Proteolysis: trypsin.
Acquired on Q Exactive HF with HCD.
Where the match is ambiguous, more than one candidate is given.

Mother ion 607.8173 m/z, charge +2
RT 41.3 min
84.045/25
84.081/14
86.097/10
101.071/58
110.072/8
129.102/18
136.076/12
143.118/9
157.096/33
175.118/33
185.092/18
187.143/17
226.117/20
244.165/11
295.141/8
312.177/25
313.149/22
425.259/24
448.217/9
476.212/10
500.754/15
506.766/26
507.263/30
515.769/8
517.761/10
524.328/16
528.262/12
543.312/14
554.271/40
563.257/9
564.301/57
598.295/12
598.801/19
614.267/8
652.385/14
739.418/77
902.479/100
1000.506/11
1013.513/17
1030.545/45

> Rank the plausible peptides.
- SPQYSQVIHR, probability 99%

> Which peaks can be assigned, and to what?
imm Q-NH3 = 84.045, imm L/I = 86.097, imm Q = 101.071, imm H = 110.072, imm Y = 136.076, a2 = 157.096, y1 = 175.118, b2 = 185.092, int. PQ = 226.117, b3-H2O = 295.141, y2 = 312.177, b3 = 313.149, y3 = 425.259, a4 = 448.217, b4 = 476.212, y8-H2O^2 = 506.766, y8-NH3^2 = 507.263, y8^2 = 515.769, y4 = 524.328, y9^2 = 564.301, y5 = 652.385, y6 = 739.418, y7 = 902.479, y8-NH3 = 1013.513, y8 = 1030.545

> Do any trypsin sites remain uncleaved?
Missed cleavages: none.